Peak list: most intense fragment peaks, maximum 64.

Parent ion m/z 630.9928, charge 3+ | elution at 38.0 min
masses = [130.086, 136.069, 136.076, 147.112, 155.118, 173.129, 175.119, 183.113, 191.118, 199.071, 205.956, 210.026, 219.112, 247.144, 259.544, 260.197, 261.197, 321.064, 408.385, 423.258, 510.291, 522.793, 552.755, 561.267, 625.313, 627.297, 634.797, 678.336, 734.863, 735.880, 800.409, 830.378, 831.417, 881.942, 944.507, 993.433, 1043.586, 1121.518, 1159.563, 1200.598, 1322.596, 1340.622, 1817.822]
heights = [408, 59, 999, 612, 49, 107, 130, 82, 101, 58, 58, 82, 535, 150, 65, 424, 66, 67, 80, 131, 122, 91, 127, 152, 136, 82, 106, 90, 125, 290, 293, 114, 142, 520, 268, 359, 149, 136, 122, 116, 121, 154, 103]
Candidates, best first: {"KYEGGREVSDFISYLK": "99%"}
Error: +2.2 ppm | Matched intensity: 57% | Cleavages seen: 10 of 15 | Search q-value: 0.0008 | Precursor neutral mass: 1889.957 Da
Peak assignments: 136.076 Imm-Y, 147.112 y1, 881.942 y15++, 260.197 y2, 130.086 y1-NH3, 800.409 y14++, 735.880 y13++, 561.267 b10++, 1121.518 b10, 625.313 p-NH3+++, 423.258 y3, 552.755 b10-NH3++, 734.863 b13++, 510.291 y4, 1200.598 y10, 634.797 b11++

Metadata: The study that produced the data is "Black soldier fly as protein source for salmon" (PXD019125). This one is from Salmo salar. Recorded for this sample: material: skin mucus; time: 7 weeks of feeding. Digest: trypsin. Instrument: Q Exactive (fragmentation by HCD).